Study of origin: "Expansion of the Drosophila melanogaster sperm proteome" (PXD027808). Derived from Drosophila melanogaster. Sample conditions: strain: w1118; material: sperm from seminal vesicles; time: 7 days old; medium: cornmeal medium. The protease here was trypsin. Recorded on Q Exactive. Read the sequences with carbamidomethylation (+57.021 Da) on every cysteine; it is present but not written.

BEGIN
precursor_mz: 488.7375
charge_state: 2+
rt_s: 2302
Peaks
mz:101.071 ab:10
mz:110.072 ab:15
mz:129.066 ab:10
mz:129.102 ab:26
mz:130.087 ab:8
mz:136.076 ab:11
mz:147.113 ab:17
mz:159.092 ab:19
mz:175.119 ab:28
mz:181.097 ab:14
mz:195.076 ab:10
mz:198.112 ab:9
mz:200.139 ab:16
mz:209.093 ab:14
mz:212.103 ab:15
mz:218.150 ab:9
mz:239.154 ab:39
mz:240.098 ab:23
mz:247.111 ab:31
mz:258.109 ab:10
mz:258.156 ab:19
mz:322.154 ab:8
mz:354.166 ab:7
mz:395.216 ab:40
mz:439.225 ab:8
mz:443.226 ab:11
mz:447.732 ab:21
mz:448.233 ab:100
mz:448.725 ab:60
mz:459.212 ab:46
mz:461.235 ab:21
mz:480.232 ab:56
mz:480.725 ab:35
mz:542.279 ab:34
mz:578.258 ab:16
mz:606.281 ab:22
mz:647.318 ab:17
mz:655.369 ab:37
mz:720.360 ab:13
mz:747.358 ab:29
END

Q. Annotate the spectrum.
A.
a(1)	101.071
Imm-H	110.072
y(1)	175.119
b(2)-H2O	240.098
b(2)	258.109
y(2)-CH4SO	258.156
y(2)	322.154
b(3)-NH3	354.166
y(3)-CH4SO	395.216
y(3)	459.212
y(4)-CH4SO	542.279
y(4)	606.281
y(5)-CH4SO	655.369

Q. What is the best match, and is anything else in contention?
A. QELFHM(ox)R
Confidence: 0.99

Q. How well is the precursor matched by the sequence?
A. The error is +0.8 ppm relative to the theoretical m/z of 488.7371.

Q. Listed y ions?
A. y1, y2, y3 and y4.

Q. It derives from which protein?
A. Cytosol aminopeptidase (S-Lap2, Q9VSM7), residues 323 to 329.